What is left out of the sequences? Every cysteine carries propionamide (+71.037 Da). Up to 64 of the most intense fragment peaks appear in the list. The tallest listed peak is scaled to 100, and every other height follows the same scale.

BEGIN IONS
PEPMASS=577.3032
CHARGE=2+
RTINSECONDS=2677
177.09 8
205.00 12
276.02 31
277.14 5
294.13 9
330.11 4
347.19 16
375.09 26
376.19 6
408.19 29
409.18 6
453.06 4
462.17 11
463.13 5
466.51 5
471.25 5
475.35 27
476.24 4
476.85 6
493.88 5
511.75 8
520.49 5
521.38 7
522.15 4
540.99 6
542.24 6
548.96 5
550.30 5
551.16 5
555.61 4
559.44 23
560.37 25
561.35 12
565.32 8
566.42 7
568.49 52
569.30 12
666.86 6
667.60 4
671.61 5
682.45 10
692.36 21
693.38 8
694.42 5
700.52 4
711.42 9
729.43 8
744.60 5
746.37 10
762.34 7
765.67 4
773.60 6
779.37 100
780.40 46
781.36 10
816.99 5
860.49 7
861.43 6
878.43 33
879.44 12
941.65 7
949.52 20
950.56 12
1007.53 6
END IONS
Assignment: GFAVSNGINFK, 99%
Modified residues: none
Elemental formula: C53H80N14O15
Theoretical neutral mass: 1152.5928 Da
Backbone bonds with an ion: 8 of 10
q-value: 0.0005
Measured neutral mass: 1152.592 Da
Stretches of unproven order: G1-F2, N6-G7
Fragment annotation: 177.09: a2, 205.00: b2, 276.02: b3, 294.13: y2, 347.19: a4, 375.09: b4, 376.19: b4 iso1, 408.19: y3, 409.18: y3 iso1, 462.17: b5, 475.35: y9(2+), 521.38: y4, 568.49: prec-H2O(2+), 692.36: y6, 693.38: y6 iso1, 746.37: b8, 762.34: y7-NH3, 779.37: y7, 780.40: y7 iso1, 878.43: y8, 879.44: y8 iso1, 949.52: y9, 950.56: y9 iso1, 1007.53: b10

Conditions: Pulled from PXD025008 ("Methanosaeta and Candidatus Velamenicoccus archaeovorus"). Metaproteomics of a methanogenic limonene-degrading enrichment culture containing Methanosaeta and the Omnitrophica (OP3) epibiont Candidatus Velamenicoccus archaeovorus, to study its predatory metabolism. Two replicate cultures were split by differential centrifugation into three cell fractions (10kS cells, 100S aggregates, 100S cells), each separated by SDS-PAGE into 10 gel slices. The sample: run type: fraction series; organism: Methanosaeta and Candidatus Velamenicoccus archaeovorus (enrichment culture); material: cells; medium: methanogenic medium with limonene as carbon source; fraction: gel slice 01. The protein sample was treated with trypsin for digestion. The instrument in this experiment was LTQ Orbitrap Velos; ions were fragmented by CID. Fragment masses are of low resolution, good to about 0.5 m/z.